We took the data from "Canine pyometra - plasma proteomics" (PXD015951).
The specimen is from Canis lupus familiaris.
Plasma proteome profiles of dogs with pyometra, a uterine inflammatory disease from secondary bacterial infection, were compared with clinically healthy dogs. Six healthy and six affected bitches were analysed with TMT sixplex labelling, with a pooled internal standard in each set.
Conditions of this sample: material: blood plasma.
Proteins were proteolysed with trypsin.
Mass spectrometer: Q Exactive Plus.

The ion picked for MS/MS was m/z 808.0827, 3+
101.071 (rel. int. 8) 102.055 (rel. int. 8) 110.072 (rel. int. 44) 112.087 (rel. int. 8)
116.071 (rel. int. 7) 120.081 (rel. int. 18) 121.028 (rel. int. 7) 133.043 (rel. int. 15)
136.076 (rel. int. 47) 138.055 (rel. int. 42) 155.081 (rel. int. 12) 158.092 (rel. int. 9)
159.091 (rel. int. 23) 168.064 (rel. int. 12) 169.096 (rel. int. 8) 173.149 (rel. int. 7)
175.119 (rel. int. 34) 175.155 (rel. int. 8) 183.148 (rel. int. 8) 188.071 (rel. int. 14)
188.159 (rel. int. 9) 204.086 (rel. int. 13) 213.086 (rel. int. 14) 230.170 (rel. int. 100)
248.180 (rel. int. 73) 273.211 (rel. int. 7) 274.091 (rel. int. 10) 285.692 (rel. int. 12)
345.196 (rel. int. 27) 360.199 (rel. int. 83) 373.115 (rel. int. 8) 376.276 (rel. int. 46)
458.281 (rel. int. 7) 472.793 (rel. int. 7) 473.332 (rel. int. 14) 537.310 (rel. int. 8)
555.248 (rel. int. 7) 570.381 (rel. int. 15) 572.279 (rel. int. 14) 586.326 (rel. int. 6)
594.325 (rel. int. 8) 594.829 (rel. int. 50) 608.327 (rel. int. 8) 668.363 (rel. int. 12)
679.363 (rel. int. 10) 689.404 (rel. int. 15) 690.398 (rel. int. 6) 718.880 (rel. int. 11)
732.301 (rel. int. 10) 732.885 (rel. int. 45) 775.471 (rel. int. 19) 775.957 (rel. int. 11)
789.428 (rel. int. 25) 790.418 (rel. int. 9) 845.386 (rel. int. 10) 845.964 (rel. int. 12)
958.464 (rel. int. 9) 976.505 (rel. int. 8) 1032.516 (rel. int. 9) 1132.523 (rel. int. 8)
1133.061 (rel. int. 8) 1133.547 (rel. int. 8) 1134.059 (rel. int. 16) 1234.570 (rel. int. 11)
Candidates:
1. [TMT6plex]-DLK[TMT6plex]EEDFELLC[Carbamidomethyl]PDGQR (prob. 99%)
PTMs: a TMT 6/10/11-plex tag on the N-terminus, a TMT 6/10/11-plex tag on K3 and carbamidomethylation on C11
Formula: C99[13C]8H170N24[15N]2O35S
Calculated mass: 2421.2252 Da
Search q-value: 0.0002
Source protein: Transferrin-like domain-containing protein (LOC477072, A0A8C0MP09)
Location: 630-645
Taxon: Canis lupus
Neutral mass: 2421.226 Da
Order taken from the database: K3-E4, P12-D13, G14-Q15
Fragment annotation: y1 = 175.119, y3 = 360.199, y5 = 572.279, y6 = 732.301, y7 = 845.386, y8 = 958.464, y10 = 1234.570, b1 = 345.196, b2 = 458.281, b4^2+ = 472.793, b5^2+ = 537.310, b6^2+ = 594.829, b7^2+ = 668.363, b8^2+ = 732.885, b9^2+ = 789.428, b10^2+ = 845.964, y1-17 = 158.092, y5-17 = 555.248, internal C[Carbamidomethyl]PD = 373.115, immonium Q = 101.071, immonium E = 102.055, immonium R-17 = 112.087, immonium F = 120.081, immonium C(cam) = 133.043, intact tag = 230.170